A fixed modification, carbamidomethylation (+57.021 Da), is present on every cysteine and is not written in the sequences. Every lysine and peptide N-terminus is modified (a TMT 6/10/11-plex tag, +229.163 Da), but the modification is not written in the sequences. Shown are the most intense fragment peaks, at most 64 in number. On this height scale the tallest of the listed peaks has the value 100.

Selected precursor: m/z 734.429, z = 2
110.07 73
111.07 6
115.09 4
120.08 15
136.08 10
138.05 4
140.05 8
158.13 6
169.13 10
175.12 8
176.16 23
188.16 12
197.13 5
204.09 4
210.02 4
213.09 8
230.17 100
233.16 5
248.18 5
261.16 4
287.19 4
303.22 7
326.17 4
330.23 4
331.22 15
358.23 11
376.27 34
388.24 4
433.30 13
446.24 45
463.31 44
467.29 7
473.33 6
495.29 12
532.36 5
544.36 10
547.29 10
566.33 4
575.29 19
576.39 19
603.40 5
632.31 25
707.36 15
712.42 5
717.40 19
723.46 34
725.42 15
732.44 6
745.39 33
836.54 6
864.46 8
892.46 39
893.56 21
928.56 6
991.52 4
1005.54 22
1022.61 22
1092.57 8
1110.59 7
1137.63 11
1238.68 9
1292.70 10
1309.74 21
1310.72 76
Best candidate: TDEGIFISK - high, 99%
Elemental formula: C61[13C]8H112N12[15N]2O20
Theoretical neutral mass: 1466.8386 Da
Cleavages seen: 8 of 8
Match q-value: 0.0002
Marked peaks:
230.17	tag ion
446.24	b2+
463.31	y2+
892.46	b6+
376.27	y1+
723.46	y4+
745.39	b5+
632.31	b4+
1022.61	y7+
1005.54	b7+
893.56	y6+
717.40	a5+
575.29	b3+
576.39	y3+
331.22	b1+
725.42	precursor-H2O++
120.08	imm(F)
1137.63	y8+
547.29	a3+
1092.57	b8+
864.46	a6+
303.22	a1+
836.54	y5+
233.16	int IF-CO
261.16	int IF

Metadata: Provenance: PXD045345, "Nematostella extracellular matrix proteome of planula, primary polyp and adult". Source species: Nematostella vectensis. Sample details: material: decellularized mesoglea (extracellular matrix). For digestion, trypsin was used. Recorded on Q Exactive.